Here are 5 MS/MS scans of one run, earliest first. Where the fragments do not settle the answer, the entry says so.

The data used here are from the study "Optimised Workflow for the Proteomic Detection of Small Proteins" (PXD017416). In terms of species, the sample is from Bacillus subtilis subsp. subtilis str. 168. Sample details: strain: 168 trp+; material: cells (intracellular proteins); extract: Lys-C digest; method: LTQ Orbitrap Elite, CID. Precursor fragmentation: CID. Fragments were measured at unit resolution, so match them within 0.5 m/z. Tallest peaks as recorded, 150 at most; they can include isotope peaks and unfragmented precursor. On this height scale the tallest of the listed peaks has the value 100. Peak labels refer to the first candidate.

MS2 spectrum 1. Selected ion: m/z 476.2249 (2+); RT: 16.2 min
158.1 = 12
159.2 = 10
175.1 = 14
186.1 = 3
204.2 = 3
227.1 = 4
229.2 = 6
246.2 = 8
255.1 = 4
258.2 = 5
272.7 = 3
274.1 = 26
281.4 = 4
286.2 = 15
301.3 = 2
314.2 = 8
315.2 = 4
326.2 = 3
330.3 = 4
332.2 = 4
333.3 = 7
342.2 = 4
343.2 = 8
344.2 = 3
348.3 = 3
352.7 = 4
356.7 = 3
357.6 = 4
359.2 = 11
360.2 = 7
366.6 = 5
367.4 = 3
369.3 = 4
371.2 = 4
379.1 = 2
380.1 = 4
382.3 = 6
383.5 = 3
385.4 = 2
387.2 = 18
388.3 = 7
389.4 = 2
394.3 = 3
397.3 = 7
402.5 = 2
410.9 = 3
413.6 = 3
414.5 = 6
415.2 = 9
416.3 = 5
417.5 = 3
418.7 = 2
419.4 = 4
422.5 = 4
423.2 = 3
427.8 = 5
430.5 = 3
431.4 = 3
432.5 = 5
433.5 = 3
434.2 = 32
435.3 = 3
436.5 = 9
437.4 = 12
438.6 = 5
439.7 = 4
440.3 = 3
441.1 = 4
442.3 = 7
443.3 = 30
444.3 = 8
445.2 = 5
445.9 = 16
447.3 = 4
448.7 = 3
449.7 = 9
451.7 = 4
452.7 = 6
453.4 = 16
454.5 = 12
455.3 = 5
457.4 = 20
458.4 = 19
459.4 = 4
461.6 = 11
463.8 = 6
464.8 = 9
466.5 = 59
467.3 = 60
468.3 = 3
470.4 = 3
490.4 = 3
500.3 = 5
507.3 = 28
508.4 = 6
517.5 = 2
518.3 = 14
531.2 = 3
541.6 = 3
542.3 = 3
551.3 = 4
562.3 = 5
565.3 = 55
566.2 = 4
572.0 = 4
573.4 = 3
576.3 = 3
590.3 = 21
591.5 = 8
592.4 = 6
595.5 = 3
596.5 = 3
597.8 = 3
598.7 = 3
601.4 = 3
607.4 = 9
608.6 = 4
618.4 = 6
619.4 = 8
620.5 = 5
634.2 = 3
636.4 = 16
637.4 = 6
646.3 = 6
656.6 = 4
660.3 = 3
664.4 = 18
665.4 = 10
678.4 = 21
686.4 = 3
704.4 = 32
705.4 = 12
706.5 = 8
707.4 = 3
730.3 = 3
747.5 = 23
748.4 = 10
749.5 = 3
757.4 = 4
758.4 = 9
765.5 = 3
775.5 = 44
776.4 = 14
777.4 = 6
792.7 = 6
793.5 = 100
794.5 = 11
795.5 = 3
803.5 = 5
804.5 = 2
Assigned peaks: 333.3: y2 +E[Carbamidomethyl]K, 434.2: y3 +T, 565.3: y4 +M, 678.4: y5 +L, 793.5: y6 +D, 274.1: b3 +SAD, 387.2: b4 +L, 518.3: b5 +M, 619.4: b6 +T, 359.2: a4, 467.3: precursor-H2O 2+, 435.3: y3 M+1, 566.2: y4 M+1, 794.5: y6 M+1
Suggested sequence: SADLMTE[Carbamidomethyl]K 70%

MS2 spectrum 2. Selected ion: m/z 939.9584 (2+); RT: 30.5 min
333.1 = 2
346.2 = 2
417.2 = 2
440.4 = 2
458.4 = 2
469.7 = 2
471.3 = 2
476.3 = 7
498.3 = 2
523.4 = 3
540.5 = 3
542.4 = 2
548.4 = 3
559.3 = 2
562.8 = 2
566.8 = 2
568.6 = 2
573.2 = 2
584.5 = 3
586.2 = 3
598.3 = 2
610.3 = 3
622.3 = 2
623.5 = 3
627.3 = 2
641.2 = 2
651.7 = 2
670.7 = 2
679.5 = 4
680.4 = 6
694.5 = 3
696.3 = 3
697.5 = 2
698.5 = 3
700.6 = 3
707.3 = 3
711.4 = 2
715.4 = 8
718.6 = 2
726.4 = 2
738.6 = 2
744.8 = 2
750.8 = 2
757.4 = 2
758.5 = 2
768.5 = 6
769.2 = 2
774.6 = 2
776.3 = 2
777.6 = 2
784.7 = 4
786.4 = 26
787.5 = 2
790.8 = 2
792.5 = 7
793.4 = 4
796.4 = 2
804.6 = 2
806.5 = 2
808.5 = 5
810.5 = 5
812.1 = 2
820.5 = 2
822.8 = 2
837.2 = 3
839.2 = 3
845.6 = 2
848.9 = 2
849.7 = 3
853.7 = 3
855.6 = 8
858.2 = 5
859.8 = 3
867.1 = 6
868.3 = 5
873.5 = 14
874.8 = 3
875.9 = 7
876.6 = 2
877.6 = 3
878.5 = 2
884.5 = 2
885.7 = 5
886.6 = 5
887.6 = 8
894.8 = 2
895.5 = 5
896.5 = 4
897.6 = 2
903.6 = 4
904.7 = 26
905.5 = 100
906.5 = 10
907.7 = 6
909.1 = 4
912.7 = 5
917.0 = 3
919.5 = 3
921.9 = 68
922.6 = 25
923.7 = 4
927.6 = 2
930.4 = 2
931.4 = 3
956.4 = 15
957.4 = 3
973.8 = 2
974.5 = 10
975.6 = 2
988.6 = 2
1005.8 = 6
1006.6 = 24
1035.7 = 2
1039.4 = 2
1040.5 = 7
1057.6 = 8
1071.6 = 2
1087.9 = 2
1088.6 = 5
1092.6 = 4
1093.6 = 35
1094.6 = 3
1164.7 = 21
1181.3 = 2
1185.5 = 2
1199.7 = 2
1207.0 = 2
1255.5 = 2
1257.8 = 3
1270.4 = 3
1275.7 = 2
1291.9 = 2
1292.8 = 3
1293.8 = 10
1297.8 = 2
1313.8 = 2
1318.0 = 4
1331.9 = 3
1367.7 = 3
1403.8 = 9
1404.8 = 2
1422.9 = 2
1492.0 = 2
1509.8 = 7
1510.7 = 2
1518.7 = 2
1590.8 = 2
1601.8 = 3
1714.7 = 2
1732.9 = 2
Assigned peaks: 476.3: y4, 623.5: y5 +F, 680.4: y6 +G, 808.5: y7 +Q, 905.5: y8 +P, 1006.6: y9 +T, 1093.6: y10 +S, 1164.7: y11 +A, 1293.8: y12 +E, 1509.8: y14 +SE, 904.7: y17 2+ +AQV, 715.4: b7, 786.4: b8 +A, 873.5: b9 +S, 974.5: b10 +T, 1071.6: b11 +P, 1199.7: b12 +Q, 1403.8: b14 +GF, 1732.9: b17 +N[Deamidated]TL, 887.6: y8-H2O, 1275.7: y12-H2O, 698.5: b7-NH3, 768.5: b8-H2O, 956.4: b10-H2O, 1601.8: b16-H2O, 758.5: a8, 787.5: b8 M+1, 906.5: y8 M+1, 975.6: b10 M+1, 1094.6: y10 M+1, 1510.7: y14 M+1
Suggested sequence: AAQVSEEASTPQGFN[Deamidated]TLK 90%

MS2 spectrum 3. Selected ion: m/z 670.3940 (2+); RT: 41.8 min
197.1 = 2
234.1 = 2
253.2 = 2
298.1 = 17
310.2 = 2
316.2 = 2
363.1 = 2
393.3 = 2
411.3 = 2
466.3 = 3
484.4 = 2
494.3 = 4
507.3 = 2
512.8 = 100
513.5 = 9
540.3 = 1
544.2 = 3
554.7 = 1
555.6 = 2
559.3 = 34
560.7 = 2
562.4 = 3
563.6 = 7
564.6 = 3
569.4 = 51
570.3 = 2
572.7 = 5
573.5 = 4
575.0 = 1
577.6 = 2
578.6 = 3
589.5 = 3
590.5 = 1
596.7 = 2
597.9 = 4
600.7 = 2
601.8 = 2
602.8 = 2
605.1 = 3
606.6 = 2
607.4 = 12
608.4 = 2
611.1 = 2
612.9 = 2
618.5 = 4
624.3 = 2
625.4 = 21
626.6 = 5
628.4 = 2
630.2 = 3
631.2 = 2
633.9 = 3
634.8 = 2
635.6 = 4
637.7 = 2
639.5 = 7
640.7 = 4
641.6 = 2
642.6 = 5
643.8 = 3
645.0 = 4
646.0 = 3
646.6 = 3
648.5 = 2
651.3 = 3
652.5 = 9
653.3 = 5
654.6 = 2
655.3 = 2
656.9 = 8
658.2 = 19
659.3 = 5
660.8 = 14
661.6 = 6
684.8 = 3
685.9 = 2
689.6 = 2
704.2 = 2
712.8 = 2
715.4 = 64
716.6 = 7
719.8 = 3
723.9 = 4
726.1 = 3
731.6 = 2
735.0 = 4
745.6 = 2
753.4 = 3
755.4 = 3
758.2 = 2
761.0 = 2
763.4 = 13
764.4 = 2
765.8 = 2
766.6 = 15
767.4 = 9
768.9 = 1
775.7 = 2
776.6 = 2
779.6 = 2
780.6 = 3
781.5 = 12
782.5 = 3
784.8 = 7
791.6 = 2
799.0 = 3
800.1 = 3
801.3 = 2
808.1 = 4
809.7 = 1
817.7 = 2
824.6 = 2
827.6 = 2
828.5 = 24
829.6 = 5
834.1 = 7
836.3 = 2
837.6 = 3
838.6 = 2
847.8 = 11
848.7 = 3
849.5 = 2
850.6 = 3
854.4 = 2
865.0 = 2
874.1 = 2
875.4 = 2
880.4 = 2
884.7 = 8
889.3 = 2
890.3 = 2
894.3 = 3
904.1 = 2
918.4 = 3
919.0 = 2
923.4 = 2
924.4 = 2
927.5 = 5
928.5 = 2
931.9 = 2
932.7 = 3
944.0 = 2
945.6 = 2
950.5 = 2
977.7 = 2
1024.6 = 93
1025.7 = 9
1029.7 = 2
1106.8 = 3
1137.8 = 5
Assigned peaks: 559.3: y5, 658.2: y6 +V, 715.4: y7 +G, 828.5: y8 +I, 927.5: y9 +V, 1024.6: y10 +P, 512.8: y10 2+, 1137.8: y11 +L, 569.4: y11 2+, 316.2: b3 +TTL, 625.4: b6 +PVI, 781.5: b8 +GV, 1106.8: b11 +PVQ[Deamidated], 298.1: b3-H2O, 494.3: b5-H2O, 607.4: b6-H2O, 763.4: b8-H2O, 484.4: a5, 608.4: b6-H2O M+1, 626.6: b6 M+1, 659.3: y6 M+1, 716.6: y7 M+1, 764.4: b8-H2O M+1, 782.5: b8 M+1, 829.6: y8 M+1, 928.5: y9 M+1, 1025.7: y10 M+1
Suggested sequence: TTLPVIGVPVQ[Deamidated]SK 95%

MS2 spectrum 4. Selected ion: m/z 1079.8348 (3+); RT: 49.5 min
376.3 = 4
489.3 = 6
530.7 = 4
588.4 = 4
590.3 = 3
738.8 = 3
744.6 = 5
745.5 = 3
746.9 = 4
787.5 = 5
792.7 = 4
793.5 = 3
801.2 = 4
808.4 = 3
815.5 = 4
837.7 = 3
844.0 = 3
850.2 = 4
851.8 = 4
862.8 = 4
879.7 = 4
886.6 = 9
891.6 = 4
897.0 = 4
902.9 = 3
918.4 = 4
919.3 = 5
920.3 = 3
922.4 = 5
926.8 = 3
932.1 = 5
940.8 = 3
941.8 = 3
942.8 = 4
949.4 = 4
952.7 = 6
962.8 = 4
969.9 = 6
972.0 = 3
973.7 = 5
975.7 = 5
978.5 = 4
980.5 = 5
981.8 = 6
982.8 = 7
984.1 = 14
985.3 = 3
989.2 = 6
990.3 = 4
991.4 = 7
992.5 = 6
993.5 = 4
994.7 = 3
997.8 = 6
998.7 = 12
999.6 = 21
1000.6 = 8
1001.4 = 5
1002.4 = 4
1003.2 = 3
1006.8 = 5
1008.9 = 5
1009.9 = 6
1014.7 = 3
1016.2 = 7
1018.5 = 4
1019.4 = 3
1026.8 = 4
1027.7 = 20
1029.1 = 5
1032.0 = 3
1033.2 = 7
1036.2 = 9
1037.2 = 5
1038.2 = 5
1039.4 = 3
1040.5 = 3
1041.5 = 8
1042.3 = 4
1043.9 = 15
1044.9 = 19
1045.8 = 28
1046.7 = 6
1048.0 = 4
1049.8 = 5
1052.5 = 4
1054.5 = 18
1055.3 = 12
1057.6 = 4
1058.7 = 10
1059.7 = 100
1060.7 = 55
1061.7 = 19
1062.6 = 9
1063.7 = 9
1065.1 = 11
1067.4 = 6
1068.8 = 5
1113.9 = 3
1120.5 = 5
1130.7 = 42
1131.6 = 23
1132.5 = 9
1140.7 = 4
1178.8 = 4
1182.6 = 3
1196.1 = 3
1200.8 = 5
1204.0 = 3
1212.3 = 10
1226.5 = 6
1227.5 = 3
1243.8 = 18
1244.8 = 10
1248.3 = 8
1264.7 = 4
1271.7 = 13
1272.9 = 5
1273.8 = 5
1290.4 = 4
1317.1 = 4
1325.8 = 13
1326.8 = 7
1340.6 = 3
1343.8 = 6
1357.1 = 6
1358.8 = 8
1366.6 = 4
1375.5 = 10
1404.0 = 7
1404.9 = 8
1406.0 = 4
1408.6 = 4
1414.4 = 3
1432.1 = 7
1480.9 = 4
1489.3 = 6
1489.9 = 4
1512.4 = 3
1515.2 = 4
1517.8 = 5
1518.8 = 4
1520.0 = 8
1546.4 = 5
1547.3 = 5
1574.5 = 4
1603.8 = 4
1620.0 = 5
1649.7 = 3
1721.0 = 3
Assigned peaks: 376.3: y3 +NDK, 489.3: y4 +L, 588.4: y5 +V, 744.6: y6 +K[Formyl], 815.5: y7 +A, 1059.7: y9 +PF, 1130.7: y10 +A, 1243.8: y11 +L, 1517.8: y13 +NC[Carbamidomethyl], 984.1: y17 2+, 787.5: b7, 886.6: b8 +V, 999.6: b9 +I, 1271.7: b12 +SNA, 1358.8: b13 +S, 1054.5: b19 2+, 1212.3: b22 2+ +APF, 1325.8: b24 2+ +AK[Formyl], 1375.5: b25 2+ +V, 1182.6: b11-H2O, 1058.7: a10, 1000.6: b9 M+1, 1060.7: y9 M+1, 1131.6: y10 M+1, 1244.8: y11 M+1, 1272.9: b12 M+1
Suggested sequence: YDAANHDVISNASC[Carbamidomethyl]TTNC[Carbamidomethyl]LAPFAK[Formyl]VLNDK 90%

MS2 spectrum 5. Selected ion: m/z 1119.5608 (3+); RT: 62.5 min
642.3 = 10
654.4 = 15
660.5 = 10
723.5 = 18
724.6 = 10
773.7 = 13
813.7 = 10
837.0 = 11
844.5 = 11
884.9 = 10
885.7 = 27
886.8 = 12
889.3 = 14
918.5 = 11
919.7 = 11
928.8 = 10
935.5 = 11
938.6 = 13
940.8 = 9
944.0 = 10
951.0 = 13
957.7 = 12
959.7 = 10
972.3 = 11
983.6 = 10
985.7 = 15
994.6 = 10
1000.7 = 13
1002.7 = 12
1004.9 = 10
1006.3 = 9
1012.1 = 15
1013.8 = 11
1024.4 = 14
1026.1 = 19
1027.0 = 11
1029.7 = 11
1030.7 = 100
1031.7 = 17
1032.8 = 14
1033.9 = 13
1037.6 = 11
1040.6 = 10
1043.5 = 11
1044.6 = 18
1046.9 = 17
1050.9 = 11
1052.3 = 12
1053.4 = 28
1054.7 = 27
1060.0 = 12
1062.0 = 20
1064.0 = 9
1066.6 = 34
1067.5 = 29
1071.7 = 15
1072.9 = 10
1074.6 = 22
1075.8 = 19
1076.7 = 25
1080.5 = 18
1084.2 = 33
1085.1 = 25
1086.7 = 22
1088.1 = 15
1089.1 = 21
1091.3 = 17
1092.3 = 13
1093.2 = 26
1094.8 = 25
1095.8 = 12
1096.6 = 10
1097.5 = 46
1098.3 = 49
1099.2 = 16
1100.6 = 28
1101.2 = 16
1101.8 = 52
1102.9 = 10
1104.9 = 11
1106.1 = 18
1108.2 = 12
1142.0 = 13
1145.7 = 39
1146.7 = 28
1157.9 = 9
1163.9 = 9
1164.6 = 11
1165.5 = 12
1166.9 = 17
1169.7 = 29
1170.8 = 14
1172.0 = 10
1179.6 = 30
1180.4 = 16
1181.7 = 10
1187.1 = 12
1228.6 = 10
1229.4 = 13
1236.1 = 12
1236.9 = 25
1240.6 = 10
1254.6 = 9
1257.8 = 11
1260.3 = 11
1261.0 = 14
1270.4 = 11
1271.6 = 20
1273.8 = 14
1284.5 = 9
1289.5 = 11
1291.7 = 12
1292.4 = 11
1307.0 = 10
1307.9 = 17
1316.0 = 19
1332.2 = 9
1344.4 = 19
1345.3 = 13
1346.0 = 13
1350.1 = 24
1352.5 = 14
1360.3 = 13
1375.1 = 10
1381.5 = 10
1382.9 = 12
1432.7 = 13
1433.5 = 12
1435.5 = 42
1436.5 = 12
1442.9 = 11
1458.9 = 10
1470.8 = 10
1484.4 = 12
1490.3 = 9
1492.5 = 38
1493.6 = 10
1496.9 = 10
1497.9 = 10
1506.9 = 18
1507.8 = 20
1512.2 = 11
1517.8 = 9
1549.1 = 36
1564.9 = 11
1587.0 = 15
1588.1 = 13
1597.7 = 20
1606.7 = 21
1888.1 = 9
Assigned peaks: none made
Suggested sequence: no confident match